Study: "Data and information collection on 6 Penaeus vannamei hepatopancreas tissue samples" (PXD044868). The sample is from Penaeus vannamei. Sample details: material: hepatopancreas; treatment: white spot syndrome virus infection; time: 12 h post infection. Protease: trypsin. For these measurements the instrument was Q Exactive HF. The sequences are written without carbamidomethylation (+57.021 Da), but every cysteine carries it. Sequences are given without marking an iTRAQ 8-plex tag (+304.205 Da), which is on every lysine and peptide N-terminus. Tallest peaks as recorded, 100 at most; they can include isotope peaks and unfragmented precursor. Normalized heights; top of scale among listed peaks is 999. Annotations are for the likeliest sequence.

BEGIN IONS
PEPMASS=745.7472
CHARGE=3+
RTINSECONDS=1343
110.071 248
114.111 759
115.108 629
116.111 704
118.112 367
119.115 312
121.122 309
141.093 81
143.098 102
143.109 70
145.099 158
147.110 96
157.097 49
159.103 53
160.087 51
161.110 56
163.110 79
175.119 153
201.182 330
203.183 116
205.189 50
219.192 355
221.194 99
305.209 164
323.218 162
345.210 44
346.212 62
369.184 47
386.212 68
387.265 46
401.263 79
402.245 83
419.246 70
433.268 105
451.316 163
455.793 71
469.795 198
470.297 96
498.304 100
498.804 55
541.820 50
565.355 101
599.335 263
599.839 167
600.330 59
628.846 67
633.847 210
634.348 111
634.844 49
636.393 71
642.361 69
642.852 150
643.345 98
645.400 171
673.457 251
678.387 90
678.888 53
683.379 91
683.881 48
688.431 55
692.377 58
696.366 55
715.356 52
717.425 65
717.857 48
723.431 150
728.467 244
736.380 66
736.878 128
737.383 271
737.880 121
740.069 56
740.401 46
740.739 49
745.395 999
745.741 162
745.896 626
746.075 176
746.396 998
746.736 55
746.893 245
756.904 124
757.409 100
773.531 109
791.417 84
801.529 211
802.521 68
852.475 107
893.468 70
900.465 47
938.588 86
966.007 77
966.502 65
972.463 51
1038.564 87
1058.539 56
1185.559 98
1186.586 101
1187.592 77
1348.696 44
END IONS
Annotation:
110.071	H immonium
114.111	tag reporter
115.108	tag reporter
116.111	tag reporter
118.112	tag reporter
119.115	tag reporter
121.122	tag reporter
305.209	whole tag
401.263	b4^2
451.316	y1
469.795	b5^2
470.297	b5^2 isotope
498.304	b6^2
498.804	b6^2 isotope
541.820	b7^2
565.355	y2
599.335	b8^2
599.839	b8^2 isotope
633.847	b9-H2O^2
634.348	b9-H2O^2 isotope
636.393	y3
642.852	b9^2
683.379	b10-H2O^2
683.881	b10-H2O^2 isotope
688.431	b3
692.377	b10^2
717.857	y11^2
723.431	y4
740.069	prec-NH3^3
740.401	prec-NH3^3 isotope
740.739	prec-NH3^3 2nd isotope
745.741	prec^3
746.075	prec^3 isotope
756.904	b11^2
757.409	b11^2 isotope
773.531	a4
791.417	b12-H2O^2
801.529	b4
852.475	y5
938.588	b5
1038.564	y7
Possible sequences:
- RNIIHGSDSVESANK 99%
Modified residues: only the fixed ones
Monoisotopic mass: 2234.2229 Da
Error: -1.4 ppm
Bonds covered: 12 of 14
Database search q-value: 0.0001
Termini: one end was not made by the enzyme
Residues whose order the peaks leave open: R1-I3